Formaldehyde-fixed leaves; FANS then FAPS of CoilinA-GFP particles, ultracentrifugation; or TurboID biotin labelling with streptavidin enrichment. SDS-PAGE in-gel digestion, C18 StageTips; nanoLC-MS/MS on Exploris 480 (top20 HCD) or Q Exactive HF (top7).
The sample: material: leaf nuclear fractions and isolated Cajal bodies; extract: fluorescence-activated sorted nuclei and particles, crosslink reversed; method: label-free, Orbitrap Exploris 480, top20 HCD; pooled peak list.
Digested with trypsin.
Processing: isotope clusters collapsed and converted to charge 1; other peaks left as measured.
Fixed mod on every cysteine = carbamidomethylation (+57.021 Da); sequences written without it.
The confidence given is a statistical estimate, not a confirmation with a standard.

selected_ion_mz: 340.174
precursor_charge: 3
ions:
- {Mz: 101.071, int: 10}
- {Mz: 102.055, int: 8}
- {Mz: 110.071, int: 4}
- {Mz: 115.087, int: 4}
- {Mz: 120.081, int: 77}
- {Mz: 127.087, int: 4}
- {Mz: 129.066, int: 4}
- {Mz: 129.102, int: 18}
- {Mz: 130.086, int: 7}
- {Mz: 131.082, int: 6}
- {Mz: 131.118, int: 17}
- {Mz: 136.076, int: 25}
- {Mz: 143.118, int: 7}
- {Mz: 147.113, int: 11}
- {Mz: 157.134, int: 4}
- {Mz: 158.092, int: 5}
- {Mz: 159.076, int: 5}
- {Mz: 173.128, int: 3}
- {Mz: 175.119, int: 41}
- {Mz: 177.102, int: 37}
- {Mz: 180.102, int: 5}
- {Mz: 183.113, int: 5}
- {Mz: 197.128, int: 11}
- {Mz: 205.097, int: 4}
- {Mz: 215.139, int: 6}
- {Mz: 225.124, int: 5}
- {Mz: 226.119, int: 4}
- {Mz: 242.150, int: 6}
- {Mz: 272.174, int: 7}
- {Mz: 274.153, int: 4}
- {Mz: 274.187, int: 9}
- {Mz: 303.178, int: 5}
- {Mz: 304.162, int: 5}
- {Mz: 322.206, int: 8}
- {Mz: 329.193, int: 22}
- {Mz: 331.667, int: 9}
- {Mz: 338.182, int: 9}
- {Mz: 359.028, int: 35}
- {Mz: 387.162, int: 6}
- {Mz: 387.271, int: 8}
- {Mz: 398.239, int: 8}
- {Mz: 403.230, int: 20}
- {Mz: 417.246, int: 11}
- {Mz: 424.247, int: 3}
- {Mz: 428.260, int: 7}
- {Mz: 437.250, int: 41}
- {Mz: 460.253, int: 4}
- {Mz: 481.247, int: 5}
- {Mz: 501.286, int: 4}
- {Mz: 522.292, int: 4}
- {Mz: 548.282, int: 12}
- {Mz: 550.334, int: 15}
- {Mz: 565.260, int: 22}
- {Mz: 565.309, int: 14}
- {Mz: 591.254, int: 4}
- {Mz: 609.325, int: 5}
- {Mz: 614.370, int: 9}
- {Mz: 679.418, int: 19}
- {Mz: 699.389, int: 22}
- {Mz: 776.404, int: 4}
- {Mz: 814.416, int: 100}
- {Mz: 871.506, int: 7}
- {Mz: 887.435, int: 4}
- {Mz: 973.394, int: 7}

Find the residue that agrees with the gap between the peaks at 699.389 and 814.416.
Difference 115.027, in line with aspartate (D) (residue mass 115.027).

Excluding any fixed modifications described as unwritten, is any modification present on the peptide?
No, none to report.

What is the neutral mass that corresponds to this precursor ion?
Multiplying (m/z − 1.00728) by 3 gives a neutral mass of 1017.500 Da.

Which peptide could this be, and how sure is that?
  GFDRDVGPR: 0.99

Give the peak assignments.
y7 (814.416) | imm F (120.081) | y1 (175.119) | a2 (177.102) | y3 (329.193) | y6 (699.389) | y4 (428.260) | y2 (272.174) | internal DRD (387.162) | y8(2+) (481.247) | y1-NH3 (158.092) | b2 (205.097) | b5 (591.254)

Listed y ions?
y1, y2, y3, y4, y6, y7 and y8.

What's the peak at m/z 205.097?
m/z 205.097 is identified as b2, representing the first 2 residues (GF), charge 1+.

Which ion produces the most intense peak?
Ion: y7. m/z: 814.416. Corresponds to the last 7 residues (DRDVGPR), charge 1+.

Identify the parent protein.
Glycine-rich RNA-binding protein GRP1A-like isoform X1 (LOC104227768, A0A1U7WIA6, Nicotiana sylvestris), residues 227 to 235 (other genes whose proteins hold it: 1).